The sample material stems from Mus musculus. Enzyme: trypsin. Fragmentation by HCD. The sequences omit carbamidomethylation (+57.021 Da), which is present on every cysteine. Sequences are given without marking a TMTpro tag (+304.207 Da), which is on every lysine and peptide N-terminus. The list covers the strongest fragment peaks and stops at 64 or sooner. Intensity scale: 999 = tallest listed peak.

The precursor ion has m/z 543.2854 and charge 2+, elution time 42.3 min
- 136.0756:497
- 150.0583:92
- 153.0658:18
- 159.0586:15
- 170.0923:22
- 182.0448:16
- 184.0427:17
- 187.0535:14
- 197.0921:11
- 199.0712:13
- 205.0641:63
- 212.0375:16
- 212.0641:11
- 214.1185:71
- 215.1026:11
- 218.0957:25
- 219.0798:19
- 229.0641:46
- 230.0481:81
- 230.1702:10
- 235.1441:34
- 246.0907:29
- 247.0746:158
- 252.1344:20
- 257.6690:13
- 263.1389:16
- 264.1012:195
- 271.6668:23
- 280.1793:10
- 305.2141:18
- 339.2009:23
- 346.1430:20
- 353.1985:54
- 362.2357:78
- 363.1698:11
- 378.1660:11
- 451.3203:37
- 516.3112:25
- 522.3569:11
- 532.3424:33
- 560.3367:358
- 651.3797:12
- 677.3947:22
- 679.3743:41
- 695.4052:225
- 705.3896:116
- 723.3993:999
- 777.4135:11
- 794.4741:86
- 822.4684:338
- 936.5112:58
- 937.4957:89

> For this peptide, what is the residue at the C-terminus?
Methionine [M].

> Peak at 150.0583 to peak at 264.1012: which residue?
Between the peaks lies a gap of 114.0429, matching asparagine (N), for which the residue mass is 114.0429.

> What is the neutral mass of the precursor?
1084.556 Da. Working: subtract the proton mass 1.00728 from the m/z, then multiply by 2.

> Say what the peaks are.
136.0756 = imm Y, 150.0583 = y1, 214.1185 = int(VN), 235.1441 = int(YV-CO), 246.0907 = y2-H2O, 247.0746 = y2-NH3, 263.1389 = int(YV), 264.1012 = y2, 305.2141 = intact tag, 346.1430 = y3-NH3, 362.2357 = b1, 363.1698 = y3, 532.3424 = a3, 560.3367 = b3, 695.4052 = a4, 705.3896 = b4-H2O, 723.3993 = b4, 794.4741 = a5, 822.4684 = b5, 936.5112 = b6

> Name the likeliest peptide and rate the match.
GPTYVNM 98%

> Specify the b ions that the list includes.
b1, b3, b4, b5 and b6.

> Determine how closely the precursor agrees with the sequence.
Since the calculated m/z is 543.2847, the error works out to +1.4 ppm.

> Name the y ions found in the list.
y1, y2 and y3.